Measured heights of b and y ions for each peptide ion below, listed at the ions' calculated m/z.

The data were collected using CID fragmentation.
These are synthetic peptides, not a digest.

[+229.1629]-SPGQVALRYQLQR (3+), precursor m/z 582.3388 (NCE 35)
175.12	8	y1
303.18	9	y2
317.20	15	b1
354.20	1	y5^2+
416.26	6	y3
432.25	3	y6^2+
471.28	9	b3
488.79	7	y7^2+
519.82	19	b8^2+
524.31	6	y8^2+
544.32	13	y4
573.84	9	y9^2+
599.34	33	b4
601.35	6	b9^2+
637.87	2	y10^2+
665.38	36	b10^2+
666.38	13	y11^2+
698.40	14	b5
707.38	31	y5
714.91	66	y12^2+
721.92	36	b11^2+
769.44	10	b6
785.95	100	b12^2+
882.52	2	b7

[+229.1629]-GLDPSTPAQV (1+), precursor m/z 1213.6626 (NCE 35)
400.28	4	b2
414.23	4	y4
515.28	100	y5
612.36	1	b4
699.37	20	y7
800.44	30	b6
814.39	1	y8
968.53	10	b8
1096.58	27	b9

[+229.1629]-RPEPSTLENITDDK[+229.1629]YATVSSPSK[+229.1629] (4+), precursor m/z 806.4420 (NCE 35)
280.68	17	y3^2+
306.69	10	b3^2+
324.20	2	y4^2+
355.21	2	b4^2+
376.28	17	y1
386.27	2	b1
417.25	1	y6^2+
449.25	3	b6^2+
463.31	15	y2
483.32	2	b2
505.80	12	b7^2+
547.65	1	y11^3+
560.36	100	y3
570.32	25	b8^2+
585.99	3	y12^3+
612.37	6	b3
627.34	49	b9^2+
647.39	33	y4
657.37	3	y14^3+
683.88	54	b10^2+
685.71	16	b14^3+
695.38	3	y15^3+
709.42	3	b4
734.42	71	y5
738.39	5	y16^3+
740.06	37	b15^3+
763.45	100	y10^2+
776.09	4	y17^3+
791.92	68	b12^2+
797.42	69	b17^3+
820.97	17	y11^2+
830.45	42	b18^3+
833.49	10	y6
849.43	29	b13^2+
859.46	52	b19^3+
871.13	6	y20^3+
878.48	17	y12^2+
888.47	67	b20^3+
897.50	3	b6
914.15	4	y21^3+
920.82	3	b21^3+
929.00	49	y13^2+
934.54	14	y7
946.50	3	y22^3+
949.83	2	b22^3+
985.55	11	y14^2+
1005.58	6	y8
1010.58	3	b7
1028.06	6	b14^2+
1042.57	11	y15^2+
1107.09	5	y16^2+
1109.59	8	b15^2+
1139.63	4	b8
1145.11	17	b16^2+
1163.63	4	y17^2+
1168.64	3	y9
1195.63	12	b17^2+
1245.17	11	b18^2+
1253.67	1	b9
1288.68	5	b19^2+
1306.20	7	y20^2+
1332.20	9	b20^2+
1366.75	3	b10
1467.80	1	b11

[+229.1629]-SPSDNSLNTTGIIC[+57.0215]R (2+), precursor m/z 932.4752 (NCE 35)
317.20	19	b1
335.15	2	y2
414.26	2	b2
448.23	6	y3
501.29	4	b3
561.32	3	y4
567.80	5	y10^2+
616.31	87	b4
618.34	13	y5
624.82	2	y11^2+
719.39	8	y6
730.36	7	b5
774.38	9	y14^2+
817.39	18	b6
820.43	9	y7
934.48	3	y8
1044.52	9	b8
1047.56	8	y9
1134.59	11	y10
1145.56	4	b9
1246.61	6	b10
1248.64	100	y11
1303.63	6	b11
1363.66	5	y12
1416.72	9	b12
1450.70	4	y13
1529.80	8	b13
1547.75	57	y14
1689.83	7	b14